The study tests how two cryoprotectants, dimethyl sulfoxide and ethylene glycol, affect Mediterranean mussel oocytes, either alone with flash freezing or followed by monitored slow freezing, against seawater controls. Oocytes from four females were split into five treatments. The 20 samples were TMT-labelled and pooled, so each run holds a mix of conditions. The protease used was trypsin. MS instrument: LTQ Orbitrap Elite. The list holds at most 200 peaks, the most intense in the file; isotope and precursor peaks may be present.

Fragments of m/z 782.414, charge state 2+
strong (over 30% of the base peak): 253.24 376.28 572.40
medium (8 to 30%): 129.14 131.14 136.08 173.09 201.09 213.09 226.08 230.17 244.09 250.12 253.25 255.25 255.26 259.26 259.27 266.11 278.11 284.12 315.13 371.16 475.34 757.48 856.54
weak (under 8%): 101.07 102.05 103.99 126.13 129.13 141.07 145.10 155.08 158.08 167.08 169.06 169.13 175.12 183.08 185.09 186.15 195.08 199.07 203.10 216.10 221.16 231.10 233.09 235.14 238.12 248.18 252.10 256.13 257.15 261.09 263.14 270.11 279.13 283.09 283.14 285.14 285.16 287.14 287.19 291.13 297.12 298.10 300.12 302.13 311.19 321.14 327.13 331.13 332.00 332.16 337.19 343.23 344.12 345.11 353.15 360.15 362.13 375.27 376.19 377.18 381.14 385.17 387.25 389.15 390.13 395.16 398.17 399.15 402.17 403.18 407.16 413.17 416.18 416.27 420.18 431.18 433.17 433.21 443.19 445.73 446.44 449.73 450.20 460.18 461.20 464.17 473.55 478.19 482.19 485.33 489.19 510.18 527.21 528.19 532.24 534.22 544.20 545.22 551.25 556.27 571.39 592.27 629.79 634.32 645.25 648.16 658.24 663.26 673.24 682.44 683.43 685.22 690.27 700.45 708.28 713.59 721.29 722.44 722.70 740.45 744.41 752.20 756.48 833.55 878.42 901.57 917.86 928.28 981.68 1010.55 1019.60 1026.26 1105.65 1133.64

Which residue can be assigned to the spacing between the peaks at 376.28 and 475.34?
gap=99.06; residue=valine (V); residue mass=99.07

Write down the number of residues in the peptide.
It has 12 residues.

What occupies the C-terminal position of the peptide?
Lysine, K.

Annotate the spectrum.
376.28,y1 +K[TMT6plex]
475.34,y2 +V
572.40,y3 +P
700.45,y4 +Q
757.48,y5 +G
856.54,y6 +V
1019.60,y7 +Y
231.10,b2 +ET
302.13,b3 +A
431.18,b4 +E
545.22,b5 +N
708.28,b6 +Y
682.44,y4-H2O
683.43,y4-NH3
740.45,y5-NH3
213.09,b2-H2O
284.12,b3-H2O
413.17,b4-H2O
527.21,b5-H2O
528.19,b5-NH3
690.27,b6-H2O
102.05,a1
203.10,a2
403.18,a4
145.10,internal-TA-CO
155.08,internal-TA-H2O
173.09,internal-TA
183.08,internal-AE-H2O
201.09,internal-AE
216.10,internal-EN-CO
226.08,internal-EN-H2O
235.14,internal-YV-CO
244.09,internal-EN
250.12,internal-NY-CO
263.14,internal-YV
278.11,internal-NY
283.14,internal-GQP
285.16,internal-VGQ
297.12,internal-AEN-H2O
315.13,internal-AEN
377.18,internal-NYV
389.15,internal-ENY-H2O
407.16,internal-ENY
416.18,internal-TAEN
478.19,internal-AENY
101.07,imm. Q
136.08,imm. Y
230.17,tag ion
126.13,reporter ion
129.13,reporter ion
129.14,reporter ion
131.14,reporter ion

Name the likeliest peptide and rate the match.
ETAENYVGQPVK[TMT6plex] (confident, 99%)